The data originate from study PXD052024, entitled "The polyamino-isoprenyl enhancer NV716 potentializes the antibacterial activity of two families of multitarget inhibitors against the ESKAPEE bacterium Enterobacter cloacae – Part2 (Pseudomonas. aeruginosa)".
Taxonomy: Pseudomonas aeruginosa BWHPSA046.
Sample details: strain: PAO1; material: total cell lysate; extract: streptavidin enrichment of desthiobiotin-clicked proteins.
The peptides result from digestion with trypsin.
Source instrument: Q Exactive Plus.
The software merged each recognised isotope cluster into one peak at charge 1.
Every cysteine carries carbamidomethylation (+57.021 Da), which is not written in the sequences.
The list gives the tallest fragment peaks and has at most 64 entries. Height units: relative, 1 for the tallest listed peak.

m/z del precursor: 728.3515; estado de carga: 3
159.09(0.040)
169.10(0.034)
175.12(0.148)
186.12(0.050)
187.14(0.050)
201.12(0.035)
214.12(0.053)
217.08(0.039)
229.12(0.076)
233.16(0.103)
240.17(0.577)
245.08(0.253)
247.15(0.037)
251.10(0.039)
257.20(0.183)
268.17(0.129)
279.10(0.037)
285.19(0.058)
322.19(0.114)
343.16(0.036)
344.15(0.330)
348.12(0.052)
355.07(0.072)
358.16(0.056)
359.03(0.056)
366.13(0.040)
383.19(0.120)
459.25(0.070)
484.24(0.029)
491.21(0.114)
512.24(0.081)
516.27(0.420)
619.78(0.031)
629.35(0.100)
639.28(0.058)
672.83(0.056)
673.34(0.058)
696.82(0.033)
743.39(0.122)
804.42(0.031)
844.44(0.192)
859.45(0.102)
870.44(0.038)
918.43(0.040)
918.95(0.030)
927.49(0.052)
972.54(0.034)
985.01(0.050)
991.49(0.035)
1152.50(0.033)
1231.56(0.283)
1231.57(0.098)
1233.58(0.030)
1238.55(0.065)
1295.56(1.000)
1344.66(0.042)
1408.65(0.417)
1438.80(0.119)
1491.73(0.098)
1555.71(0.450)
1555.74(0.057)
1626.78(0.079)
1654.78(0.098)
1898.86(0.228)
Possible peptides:
#1 K[+43.0058]IDEVFIGSCM[+15.9949]TNIGHFR	60%
#2 [+43.0058]-KIDEVFIGSCM[+15.9949]TNIGHFR	30%
The site of the modification is ambiguous.
Source protein: Aconitate hydratase B (acnB, Q9I2V5)
Assignments, taking the likeliest candidate: 175.12 y1+, 201.12 internal-ID-CO, 217.08 internal-DE-CO, 229.12 internal-ID, 245.08 internal-DE, 247.15 internal-VF, 257.20 a2+, 268.17 b2-NH3+, 285.19 b2+, 322.19 y2+, 344.15 internal-DEV, 358.16 internal-IDE, 383.19 b3-NH3+, 459.25 y3+, 491.21 internal-DEVF, 512.24 b4-NH3+, 516.27 y4+, 619.78 y10++, 629.35 y5+, 639.28 y11-H2O++, 743.39 y6+, 844.44 y7+, 927.49 b8-H2O+, 991.49 y8+, 1231.56 y11-CH4SO+, 1238.55 y10+, 1295.56 y11+, 1408.65 y12+, 1555.71 y13+, 1654.78 y14+, 1898.86 y16+